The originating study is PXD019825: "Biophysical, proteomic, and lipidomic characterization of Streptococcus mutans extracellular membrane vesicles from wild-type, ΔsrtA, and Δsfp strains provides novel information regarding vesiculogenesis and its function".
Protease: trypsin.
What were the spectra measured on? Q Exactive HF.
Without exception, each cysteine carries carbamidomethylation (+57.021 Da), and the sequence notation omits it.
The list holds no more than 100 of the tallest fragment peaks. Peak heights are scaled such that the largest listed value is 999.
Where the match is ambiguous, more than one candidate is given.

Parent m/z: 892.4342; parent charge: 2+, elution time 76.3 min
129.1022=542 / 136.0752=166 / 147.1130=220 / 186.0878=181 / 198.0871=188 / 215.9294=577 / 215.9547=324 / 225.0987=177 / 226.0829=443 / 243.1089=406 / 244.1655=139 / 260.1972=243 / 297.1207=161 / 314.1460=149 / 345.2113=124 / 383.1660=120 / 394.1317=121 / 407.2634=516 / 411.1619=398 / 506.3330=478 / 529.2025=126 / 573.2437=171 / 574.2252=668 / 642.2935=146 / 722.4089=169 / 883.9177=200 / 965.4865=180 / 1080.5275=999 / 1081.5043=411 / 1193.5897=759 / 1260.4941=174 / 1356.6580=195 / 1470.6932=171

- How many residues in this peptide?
  The peptide is 15 residues long.

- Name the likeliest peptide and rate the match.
  QNANYIDNETDVFLK, 90%

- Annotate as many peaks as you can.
  y1-H2O: 129.1022
imm Y: 136.0752
y1: 147.1130
NA internal: 186.0878
b2-H2O: 225.0987
b2-NH3: 226.0829
b2: 243.1089
y2: 260.1972
b3-NH3: 297.1207
b3: 314.1460
y3: 407.2634
b4-NH3: 411.1619
y4: 506.3330
b5-H2O: 573.2437
b5-NH3: 574.2252
y6: 722.4089
precursor-NH3++: 883.9177
y8: 965.4865
y9: 1080.5275
y10: 1193.5897
b11-H2O: 1260.4941
y11: 1356.6580
y12: 1470.6932

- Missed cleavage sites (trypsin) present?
  It has none.